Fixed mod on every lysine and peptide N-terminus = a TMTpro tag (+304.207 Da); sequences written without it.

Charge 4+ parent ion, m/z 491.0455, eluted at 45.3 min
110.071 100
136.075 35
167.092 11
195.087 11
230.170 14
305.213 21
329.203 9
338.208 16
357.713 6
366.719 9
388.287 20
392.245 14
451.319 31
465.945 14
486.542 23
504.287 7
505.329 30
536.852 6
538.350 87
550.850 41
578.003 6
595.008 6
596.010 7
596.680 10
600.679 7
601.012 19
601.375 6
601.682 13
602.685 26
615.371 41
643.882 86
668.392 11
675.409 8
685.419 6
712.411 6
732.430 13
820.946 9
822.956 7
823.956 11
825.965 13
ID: SLYKEGHSK
Est. probability: 99%
Modifications: only the fixed ones | Chemical formula: C70[13C]21H148N16[15N]6O24 | Calculated mass: 1960.1563 Da | Mass error: -1.8 ppm | Share of listed intensity explained: 76% | Backbone bonds with an ion: 8 of 8 | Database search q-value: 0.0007 | Observed mass: 1960.153 Da | Order not shown by the fragments: none
Fragment assignments: 110.071 -> imm(H) | 136.075 -> imm(Y) | 167.092 -> internal GH-CO | 195.087 -> internal GH | 305.213 -> cleaved tag | 329.203 -> y3-H2O^2 | 338.208 -> y3^2 | 357.713 -> y4-H2O^2 | 366.719 -> y4^2 | 392.245 -> b1 | 451.319 -> y1 | 486.542 -> precursor-H2O^4 | 504.287 -> b8^3 | 505.329 -> b2 | 538.350 -> y2 | 550.850 -> b4^2 | 615.371 -> b5^2 | 643.882 -> b6^2 | 668.392 -> b3 | 675.409 -> y3 | 712.411 -> b7^2 | 732.430 -> y4

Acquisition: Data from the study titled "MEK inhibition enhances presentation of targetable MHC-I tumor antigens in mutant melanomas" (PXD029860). Sample organism: Homo sapiens. Conditions of this sample: strain: SK-MEL-28; material: melanoma cells. Proteins were cut into peptides with trypsin. Acquisition details: instrument Orbitrap Exploris 480, fragmentation HCD.